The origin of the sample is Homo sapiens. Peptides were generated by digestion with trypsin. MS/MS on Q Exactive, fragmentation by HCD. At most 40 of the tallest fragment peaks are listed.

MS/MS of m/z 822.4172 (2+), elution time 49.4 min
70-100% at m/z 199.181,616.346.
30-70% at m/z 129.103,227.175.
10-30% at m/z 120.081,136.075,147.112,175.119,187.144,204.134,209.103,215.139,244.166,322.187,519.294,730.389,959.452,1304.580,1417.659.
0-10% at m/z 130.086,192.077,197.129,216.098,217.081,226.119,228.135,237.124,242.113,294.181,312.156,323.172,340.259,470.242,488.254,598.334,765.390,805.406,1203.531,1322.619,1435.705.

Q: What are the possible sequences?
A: {"IILTDENDNPPQFK": 0.99}

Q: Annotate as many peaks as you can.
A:
immonium F 120.081
y1-H2O 129.103
y1-NH3 130.086
y1 147.112
int. LT-CO 187.144
int. LT-H2O 197.129
a2 199.181
int. LT 215.139
int. TD 217.081
int. PQ 226.119
b2 227.175
y2 294.181
int. PPQ 323.172
b3 340.259
int. PPQF 470.242
y4 519.294
y5 616.346
y6 730.389
y8 959.452
y10 1203.531
y11 1304.580
y12 1417.659

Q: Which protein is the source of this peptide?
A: Protocadherin Fat 2 (FAT2, Q9NYQ8), residues 2573 to 2586.

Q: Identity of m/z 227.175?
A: What appears at m/z 227.175 is b2, namely the first 2 residues (II), charge 1+.